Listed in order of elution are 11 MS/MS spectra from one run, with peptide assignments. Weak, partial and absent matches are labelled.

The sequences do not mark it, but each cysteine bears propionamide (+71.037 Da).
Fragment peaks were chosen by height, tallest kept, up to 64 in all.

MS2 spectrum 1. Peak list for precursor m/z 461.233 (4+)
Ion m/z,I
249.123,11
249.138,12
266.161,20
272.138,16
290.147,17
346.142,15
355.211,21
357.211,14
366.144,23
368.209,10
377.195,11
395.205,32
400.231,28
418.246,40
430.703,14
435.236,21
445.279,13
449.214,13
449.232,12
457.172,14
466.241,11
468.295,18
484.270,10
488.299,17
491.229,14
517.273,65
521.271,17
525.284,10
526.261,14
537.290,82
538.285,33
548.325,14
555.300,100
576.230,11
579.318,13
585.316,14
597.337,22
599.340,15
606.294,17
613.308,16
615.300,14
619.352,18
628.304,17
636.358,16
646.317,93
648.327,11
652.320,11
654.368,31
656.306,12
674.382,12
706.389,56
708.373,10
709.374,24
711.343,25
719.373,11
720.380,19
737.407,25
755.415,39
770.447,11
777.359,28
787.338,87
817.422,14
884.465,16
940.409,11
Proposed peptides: no peptide assigned
Precursor neutral mass: 1840.903 Da

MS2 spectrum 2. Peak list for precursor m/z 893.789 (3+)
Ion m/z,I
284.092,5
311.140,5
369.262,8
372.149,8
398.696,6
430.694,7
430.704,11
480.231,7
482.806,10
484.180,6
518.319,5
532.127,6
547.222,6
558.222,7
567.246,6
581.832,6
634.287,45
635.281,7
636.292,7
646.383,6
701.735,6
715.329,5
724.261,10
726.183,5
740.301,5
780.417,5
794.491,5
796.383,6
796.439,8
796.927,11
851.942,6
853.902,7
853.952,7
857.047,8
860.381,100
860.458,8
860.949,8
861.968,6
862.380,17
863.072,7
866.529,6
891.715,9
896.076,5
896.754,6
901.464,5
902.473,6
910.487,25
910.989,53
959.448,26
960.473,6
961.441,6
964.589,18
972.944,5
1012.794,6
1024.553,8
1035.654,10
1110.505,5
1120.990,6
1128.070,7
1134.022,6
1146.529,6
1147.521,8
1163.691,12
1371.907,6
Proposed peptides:
1. VLRPQVTAVAQQN[Deamidated]QGEVPEPQDM[Oxidation]K [55%]
2. VLRPQVTAVAQQN[Deamidated]QGEVPEP[Oxidation]QDMK [20%]
3. VLRPQVTAVAQQNQ[Deamidated]GEVPEPQDM[Oxidation]K [10%]
Source protein: Cytoplasmic dynein 1 heavy chain 1 (DYNC1H1, Q14204)
Protein positions: 483-506
Organism: Homo sapiens
Precursor neutral mass: 2678.345 Da
Fragment ions (top candidate):
634.287 → y5
860.381 → y7 +PE
430.694 → y7++
959.448 → y8 +V
480.231 → y8++
369.262 → b3 +VLR
794.491 → b7
964.589 → b9 +AV
482.806 → b9++
518.319 → b10++ +A
1163.691 → b11 +Q
646.383 → b12++ +Q
796.439 → b15++ +N[Deamidated]QG
860.949 → b16++ +E
910.487 → b17++ +V
796.383 → y7-CH4SO
398.696 → y7-CH4SO++
1147.521 → y21-NH3++
851.942 → b16-H2O++
372.149 → internal-QQN[Deamidated]
910.989 → b17++ M+1

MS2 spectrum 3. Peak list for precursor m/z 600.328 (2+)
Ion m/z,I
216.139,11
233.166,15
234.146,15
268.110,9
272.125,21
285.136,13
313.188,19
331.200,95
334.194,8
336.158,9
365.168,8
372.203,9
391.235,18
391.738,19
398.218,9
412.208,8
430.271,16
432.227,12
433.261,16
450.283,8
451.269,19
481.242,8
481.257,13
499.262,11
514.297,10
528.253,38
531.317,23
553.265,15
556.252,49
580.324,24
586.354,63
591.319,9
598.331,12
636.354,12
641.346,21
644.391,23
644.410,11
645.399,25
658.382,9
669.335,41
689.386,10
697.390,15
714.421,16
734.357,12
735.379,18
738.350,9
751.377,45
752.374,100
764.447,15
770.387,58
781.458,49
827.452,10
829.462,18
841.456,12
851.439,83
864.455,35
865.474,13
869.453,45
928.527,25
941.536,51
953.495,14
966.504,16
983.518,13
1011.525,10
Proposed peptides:
1. GDVFHLTVPSK [99%]
Source protein: Versican core protein (VCAN, P13611)
Protein positions: 250-260
Organism: Homo sapiens
Precursor neutral mass: 1198.641 Da
Fragment ions:
234.146 → y2 +SK
331.200 → y3 +P
430.271 → y4 +V
531.317 → y5 +T
644.391 → y6 +L
781.458 → y7 +H
391.235 → y7++
928.527 → y8 +F
514.297 → y9++ +V
272.125 → b3 +GDV
556.252 → b5 +FH
669.335 → b6 +L
770.387 → b7 +T
869.453 → b8 +V
966.504 → b9 +P
313.188 → y3-H2O
752.374 → b7-H2O
851.439 → b8-H2O
641.346 → a6
841.456 → a8
591.319 → p-H2O++
285.136 → internal-FH
398.218 → internal-FHL
451.269 → internal-HLTV
391.738 → y7++ M+1

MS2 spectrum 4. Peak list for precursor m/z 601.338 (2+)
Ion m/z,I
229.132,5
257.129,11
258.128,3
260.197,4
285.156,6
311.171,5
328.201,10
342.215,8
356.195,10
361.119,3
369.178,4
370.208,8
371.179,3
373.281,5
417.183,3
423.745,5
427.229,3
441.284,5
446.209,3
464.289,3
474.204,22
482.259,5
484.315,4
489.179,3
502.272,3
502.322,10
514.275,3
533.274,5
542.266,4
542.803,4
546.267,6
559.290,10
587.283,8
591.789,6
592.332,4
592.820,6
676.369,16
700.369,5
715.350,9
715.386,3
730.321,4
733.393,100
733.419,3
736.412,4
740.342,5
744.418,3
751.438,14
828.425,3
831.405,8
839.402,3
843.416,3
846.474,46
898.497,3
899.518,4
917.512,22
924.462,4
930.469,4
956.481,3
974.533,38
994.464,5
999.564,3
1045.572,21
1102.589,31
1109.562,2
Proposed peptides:
1. VGAGAIGCELLK [99%]
Precursor neutral mass: 1200.661 Da
Fragment ions:
260.197 → y2 +LK
373.281 → y3 +L
502.322 → y4 +E
676.369 → y5 +C
733.393 → y6 +G
846.474 → y7 +I
423.745 → y7++
917.512 → y8 +A
974.533 → y9 +G
1045.572 → y10 +A
1102.589 → y11 +G
285.156 → b4
356.195 → b5 +A
484.315 → y4-H2O
715.386 → y6-H2O
924.462 → b10-H2O
592.332 → p-H2O++
592.820 → p-NH3++
361.119 → internal-GCE
417.183 → internal-CEL
474.204 → internal-IGCE

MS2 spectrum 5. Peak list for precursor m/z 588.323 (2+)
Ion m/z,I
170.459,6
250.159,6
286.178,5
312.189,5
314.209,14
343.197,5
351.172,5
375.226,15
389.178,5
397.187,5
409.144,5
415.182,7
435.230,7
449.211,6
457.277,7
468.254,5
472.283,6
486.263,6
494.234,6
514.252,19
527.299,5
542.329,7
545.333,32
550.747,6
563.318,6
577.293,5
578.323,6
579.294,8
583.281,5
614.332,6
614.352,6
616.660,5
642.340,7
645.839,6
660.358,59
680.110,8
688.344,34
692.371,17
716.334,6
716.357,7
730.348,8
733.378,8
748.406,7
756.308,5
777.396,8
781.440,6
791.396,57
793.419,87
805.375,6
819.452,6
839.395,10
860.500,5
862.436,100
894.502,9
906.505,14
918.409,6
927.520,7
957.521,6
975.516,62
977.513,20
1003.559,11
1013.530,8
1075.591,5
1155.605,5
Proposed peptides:
1. TVIAMN[Deamidated]GIEVK [99%]
Source protein: Breakpoint cluster region protein (BCR, P11274)
Protein positions: 1018-1028
Organism: Homo sapiens
Precursor neutral mass: 1174.631 Da
Fragment ions:
375.226 → y3 +EVK
545.333 → y5 +GI
660.358 → y6 +N[Deamidated]
791.396 → y7 +M
862.436 → y8 +A
975.516 → y9 +I
314.209 → b3 +TVI
688.344 → b7
642.340 → y6-H2O
957.521 → y9-H2O
415.182 → internal-N[Deamidated]GIE

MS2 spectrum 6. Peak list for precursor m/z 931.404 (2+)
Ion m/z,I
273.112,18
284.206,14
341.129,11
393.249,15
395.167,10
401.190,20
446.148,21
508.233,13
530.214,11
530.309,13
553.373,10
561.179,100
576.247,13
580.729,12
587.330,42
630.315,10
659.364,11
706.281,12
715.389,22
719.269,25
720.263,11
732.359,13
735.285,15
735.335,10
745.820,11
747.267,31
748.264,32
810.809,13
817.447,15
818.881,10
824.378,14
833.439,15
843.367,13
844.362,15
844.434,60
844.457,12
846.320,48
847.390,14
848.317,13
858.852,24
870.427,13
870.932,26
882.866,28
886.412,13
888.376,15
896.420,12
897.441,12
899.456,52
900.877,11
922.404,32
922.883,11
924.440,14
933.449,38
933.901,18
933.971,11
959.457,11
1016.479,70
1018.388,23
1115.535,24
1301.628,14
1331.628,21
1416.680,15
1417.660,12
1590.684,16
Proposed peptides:
1. PCCDWVGDEGAGHFVK [99%]
Source protein: 6-phosphogluconate dehydrogenase, decarboxylating (PGD, P52209)
Protein positions: 169-184
Organism: Homo sapiens
Precursor neutral mass: 1860.793 Da
Fragment ions:
393.249 → y3 +FVK
530.309 → y4 +H
587.330 → y5 +G
715.389 → y7 +GA
844.434 → y8 +E
959.457 → y9 +D
1016.479 → y10 +G
1115.535 → y11 +V
1301.628 → y12 +W
1416.680 → y13 +D
1590.684 → y14 +C
882.866 → y15++ +C
446.148 → b3 +PCC
561.179 → b4 +D
747.267 → b5 +W
846.320 → b6 +V
1018.388 → b8 +GD
735.285 → b13++
719.269 → a5
922.404 → p-H2O++
922.883 → p-NH3++

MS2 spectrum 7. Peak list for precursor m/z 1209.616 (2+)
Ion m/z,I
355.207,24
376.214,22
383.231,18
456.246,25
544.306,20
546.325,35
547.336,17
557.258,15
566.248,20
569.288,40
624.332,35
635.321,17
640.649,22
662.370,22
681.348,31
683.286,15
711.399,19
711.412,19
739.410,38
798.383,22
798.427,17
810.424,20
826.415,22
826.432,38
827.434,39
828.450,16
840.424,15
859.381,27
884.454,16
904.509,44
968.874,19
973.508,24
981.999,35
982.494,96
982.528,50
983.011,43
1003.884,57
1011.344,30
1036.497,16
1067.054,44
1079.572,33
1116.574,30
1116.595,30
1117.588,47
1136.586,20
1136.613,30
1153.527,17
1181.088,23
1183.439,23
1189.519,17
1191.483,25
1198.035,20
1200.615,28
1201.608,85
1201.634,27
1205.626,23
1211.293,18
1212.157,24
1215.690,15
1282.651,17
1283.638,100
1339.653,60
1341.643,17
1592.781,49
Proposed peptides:
1. GEVGLP[Oxidation]GLSGPVGPP[Oxidation]GNP[Oxidation]GANGLTGAK [35%]
Precursor neutral mass: 2417.217 Da
Fragment ions:
376.214 → y4
546.325 → y6 +GL
1282.651 → y14
1339.653 → y15 +G
1592.781 → y18 +GPV
840.424 → y19++ +S
981.999 → y22++ +P[Oxidation]GL
1067.054 → y24++ +GL
1116.595 → y25++ +V
1181.088 → y26++ +E
456.246 → b5
569.288 → b6 +P[Oxidation]
739.410 → b8 +GL
826.432 → b9 +S
1079.572 → b12 +GPV
1136.586 → b13 +G
884.454 → y10-NH3
1200.615 → p-H2O++
383.231 → internal-VGLP[Oxidation]
827.434 → b9 M+1

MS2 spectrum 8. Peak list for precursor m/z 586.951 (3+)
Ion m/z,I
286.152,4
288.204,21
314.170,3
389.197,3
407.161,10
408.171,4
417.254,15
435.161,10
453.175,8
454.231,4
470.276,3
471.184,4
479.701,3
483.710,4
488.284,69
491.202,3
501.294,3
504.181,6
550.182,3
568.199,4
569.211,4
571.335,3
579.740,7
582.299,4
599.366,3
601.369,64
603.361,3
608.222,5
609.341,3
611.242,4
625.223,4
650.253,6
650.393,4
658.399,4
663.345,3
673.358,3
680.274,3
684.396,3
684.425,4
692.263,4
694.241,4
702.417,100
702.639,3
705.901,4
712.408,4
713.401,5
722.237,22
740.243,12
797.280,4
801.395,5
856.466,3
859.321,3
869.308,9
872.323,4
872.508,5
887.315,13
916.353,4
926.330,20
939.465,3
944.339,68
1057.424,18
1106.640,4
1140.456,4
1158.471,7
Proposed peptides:
1. EAN[Deamidated]HDGDFGITLAELR [95%]
Source protein: Plasma membrane calcium-transporting ATPase 1 (ATP2B1, P20020)
Protein positions: 20-35
Organism: Homo sapiens
Precursor neutral mass: 1757.831 Da
Fragment ions:
288.204 → y2 +LR
488.284 → y4 +AE
601.369 → y5 +L
702.417 → y6 +T
453.175 → b4
568.199 → b5 +D
625.223 → b6 +G
740.243 → b7 +D
887.315 → b8 +F
944.339 → b9 +G
1057.424 → b10 +I
1158.471 → b11 +T
579.740 → b11++
470.276 → y4-H2O
501.294 → y9-H2O++
435.161 → b4-H2O
722.237 → b7-H2O
869.308 → b8-H2O
926.330 → b9-H2O
1140.456 → b11-H2O
859.321 → a8
314.170 → internal-LAE

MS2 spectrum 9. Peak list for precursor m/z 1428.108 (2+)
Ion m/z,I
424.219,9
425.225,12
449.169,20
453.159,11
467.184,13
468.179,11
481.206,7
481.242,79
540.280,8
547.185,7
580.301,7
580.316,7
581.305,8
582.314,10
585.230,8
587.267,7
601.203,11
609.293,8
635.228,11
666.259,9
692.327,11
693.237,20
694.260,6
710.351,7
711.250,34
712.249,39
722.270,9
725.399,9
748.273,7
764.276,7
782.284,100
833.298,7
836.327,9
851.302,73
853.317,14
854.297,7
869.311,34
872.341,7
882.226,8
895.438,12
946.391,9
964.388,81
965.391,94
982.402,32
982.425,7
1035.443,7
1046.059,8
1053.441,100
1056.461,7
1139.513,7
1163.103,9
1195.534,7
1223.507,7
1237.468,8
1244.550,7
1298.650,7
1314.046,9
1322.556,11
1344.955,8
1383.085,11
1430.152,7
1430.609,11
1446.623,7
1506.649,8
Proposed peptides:
1. [Carbamyl]-SSSYDEASLAPEETTDSFWEVGNYK [40%]
Precursor neutral mass: 2854.201 Da
Fragment ions:
424.219 → y3 +NYK
481.242 → y4 +G
580.316 → y5 +V
895.438 → y7 +WE
1244.550 → y10 +DSF
468.179 → b4
712.249 → b6 +DE
692.327 → y6-NH3
965.391 → b9-H2O

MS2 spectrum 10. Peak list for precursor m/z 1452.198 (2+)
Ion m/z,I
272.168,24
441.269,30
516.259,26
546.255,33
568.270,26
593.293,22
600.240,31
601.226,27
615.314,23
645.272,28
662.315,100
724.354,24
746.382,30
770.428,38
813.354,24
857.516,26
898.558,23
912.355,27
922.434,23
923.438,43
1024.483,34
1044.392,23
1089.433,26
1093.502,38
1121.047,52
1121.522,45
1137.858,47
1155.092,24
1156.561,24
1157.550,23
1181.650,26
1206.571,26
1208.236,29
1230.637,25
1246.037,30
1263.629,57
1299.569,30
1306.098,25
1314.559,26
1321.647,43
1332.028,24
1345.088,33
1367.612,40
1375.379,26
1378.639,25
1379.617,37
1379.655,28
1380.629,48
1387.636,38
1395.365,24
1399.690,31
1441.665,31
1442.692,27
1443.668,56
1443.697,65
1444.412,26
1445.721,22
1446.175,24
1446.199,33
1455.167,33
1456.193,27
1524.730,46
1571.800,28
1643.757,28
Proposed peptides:
1. FNTDIAPYTTCLIN[Deamidated]GIYWEQNTPR at M+1 [60%]
Precursor neutral mass: 2902.381 Da (M+1 peak)
Fragment ions:
272.168 → y2 +PR
615.314 → y5 +QNT
1093.502 → y8 +YWE
1206.571 → y9 +I
1263.629 → y10 +G
1378.639 → y11 +N[Deamidated]
1121.047 → y18++
1156.561 → y19++ +A
662.315 → b6
922.434 → b8 +PY
1524.730 → b13
1442.692 → p-H2O++
923.438 → b8 M+1
1379.655 → y11 M+1

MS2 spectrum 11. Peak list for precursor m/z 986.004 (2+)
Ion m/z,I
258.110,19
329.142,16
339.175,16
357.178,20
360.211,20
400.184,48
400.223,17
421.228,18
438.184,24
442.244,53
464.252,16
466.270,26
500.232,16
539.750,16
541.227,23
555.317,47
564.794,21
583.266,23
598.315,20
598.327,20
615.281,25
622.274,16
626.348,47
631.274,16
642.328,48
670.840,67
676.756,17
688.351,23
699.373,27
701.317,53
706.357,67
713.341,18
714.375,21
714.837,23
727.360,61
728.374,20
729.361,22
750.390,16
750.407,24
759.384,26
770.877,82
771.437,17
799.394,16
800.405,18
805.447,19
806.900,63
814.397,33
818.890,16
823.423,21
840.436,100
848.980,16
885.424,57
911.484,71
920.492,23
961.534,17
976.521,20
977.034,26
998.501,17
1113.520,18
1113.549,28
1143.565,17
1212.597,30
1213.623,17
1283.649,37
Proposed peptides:
1. ALINADELASDVAGAEALLD [90%]
Source protein: Spectrin alpha chain, non-erythrocytic 1 (SPTAN1, Q13813)
Protein positions: 382-401
Organism: Homo sapiens
Precursor neutral mass: 1969.993 Da
Fragment ions:
360.211 → y3 +LLD
688.351 → y7
759.384 → y8 +A
598.315 → b6
727.360 → b7 +E
840.436 → b8 +L
911.484 → b9 +A
998.501 → b10 +S
1113.549 → b11 +D
1212.597 → b12 +V
1283.649 → b13 +A
466.270 → b5-NH3
823.423 → b8-NH3
329.142 → internal-AGAE

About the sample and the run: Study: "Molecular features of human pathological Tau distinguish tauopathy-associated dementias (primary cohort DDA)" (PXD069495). Organism(s): Homo sapiens. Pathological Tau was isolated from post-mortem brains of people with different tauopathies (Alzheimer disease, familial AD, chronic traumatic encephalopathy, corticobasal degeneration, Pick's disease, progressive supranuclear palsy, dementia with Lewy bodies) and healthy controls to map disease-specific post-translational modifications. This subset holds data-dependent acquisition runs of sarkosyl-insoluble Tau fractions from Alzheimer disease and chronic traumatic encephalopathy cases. Recorded for this sample: material: cerebral cortex; clinical group: Alzheimer disease; extract: sarkosyl-insoluble fraction. The digesting enzyme was trypsin. Spectra from timsTOF Pro.